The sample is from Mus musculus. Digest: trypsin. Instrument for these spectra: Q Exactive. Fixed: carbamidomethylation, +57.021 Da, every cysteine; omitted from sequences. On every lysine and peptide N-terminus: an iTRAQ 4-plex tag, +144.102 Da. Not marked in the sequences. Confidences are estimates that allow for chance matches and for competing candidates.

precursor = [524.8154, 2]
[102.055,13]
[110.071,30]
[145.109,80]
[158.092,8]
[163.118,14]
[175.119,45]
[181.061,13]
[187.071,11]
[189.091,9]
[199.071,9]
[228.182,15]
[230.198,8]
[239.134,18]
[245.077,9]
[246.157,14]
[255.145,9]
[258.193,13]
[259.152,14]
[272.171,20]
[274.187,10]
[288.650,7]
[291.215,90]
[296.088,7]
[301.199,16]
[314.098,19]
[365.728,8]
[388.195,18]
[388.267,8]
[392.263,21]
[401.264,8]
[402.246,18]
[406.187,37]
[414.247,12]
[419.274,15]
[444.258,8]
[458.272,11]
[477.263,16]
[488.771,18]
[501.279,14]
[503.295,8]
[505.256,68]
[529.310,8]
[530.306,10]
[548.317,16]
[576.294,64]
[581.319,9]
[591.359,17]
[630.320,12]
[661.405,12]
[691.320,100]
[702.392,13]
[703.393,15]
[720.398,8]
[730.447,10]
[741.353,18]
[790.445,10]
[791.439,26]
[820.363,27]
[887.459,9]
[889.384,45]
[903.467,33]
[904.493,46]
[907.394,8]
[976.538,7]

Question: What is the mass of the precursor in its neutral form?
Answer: Neutral mass: 1047.616 Da; formula: (m/z − 1.00728) × 2.

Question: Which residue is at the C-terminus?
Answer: Lysine (K)

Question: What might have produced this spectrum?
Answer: LAEAQTK
Assignment confidence: very strong, 99%
Other possibilities: nothing close

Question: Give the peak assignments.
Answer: {"imm(E)": 102.06, "intact tag": 145.11, "a1": 230.20, "b1": 258.19, "y1-NH3": 274.19, "y1": 291.22, "y2": 392.26, "b3": 458.27, "y3-NH3": 503.30, "b4": 529.31, "y4": 591.36, "y5-H2O": 702.39, "y5": 720.40, "y6": 791.44}

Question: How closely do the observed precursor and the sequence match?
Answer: Calculation gives m/z 524.8157, hence an error of -0.5 ppm.

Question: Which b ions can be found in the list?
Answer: b1, b3 and b4.

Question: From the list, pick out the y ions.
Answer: y1, y2, y4, y5 and y6.